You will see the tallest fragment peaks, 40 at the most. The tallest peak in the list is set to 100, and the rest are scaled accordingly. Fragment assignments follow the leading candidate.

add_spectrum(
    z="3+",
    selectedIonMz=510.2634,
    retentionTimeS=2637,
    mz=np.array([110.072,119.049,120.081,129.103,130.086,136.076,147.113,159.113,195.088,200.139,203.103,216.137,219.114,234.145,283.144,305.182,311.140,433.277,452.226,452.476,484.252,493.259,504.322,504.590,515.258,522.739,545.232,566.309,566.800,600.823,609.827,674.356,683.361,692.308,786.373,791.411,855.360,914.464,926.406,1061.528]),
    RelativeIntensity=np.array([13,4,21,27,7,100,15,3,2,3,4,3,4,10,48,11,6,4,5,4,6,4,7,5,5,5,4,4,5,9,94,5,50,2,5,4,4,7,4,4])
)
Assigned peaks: 120.08 [Imm-F]; 129.10 [y1-H2O]; 130.09 [y1-NH3]; 136.08 [Imm-Y]; 147.11 [y1]; 200.14 [AK internal]; 216.14 [y2-H2O]; 234.15 [y2]; 283.14 [a2]; 305.18 [y3]; 311.14 [b2]; 433.28 [y4]; 504.59 [parent-NH3³⁺]; 566.31 [y11²⁺]; 600.82 [y12-H2O²⁺]; 609.83 [y12²⁺]; 674.36 [y13-H2O²⁺]; 683.36 [y13²⁺]; 855.36 [b7]; 926.41 [b8]
Proposed sequence: YFSERGDAVAKASK (0.99)
Source protein: Proteasome activator complex subunit 2 (PSME2, Q9UL46); Order not shown by the fragments: E4-D7, V9-A10

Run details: Material from Homo sapiens was analysed. The protease here was trypsin. Fragmentation was done with HCD.